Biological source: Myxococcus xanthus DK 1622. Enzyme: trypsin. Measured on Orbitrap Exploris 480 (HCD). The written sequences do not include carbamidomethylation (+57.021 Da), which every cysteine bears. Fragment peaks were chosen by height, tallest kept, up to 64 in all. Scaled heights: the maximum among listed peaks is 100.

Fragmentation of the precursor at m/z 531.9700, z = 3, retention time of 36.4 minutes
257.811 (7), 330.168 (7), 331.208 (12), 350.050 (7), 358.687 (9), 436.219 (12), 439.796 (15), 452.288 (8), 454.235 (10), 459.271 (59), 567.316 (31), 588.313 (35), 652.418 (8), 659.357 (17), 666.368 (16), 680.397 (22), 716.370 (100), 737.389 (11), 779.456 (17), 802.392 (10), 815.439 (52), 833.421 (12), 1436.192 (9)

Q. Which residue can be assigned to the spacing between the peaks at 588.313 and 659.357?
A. Observed difference: 71.044. Matching residue: alanine (A). Residue mass: 71.037.

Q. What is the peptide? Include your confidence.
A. LDGPLALVVGAEGAGVR (confidence 99%)

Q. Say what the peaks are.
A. 716.370 [y8+], 459.271 [y5+], 815.439 [y9+], 588.313 [y6+], 567.316 [b6+], 680.397 [b7+], 659.357 [y7+], 779.456 [b8+], 331.208 [y3+], 358.687 [y8++]

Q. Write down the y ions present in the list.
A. y3, y5, y6, y7, y8 and y9.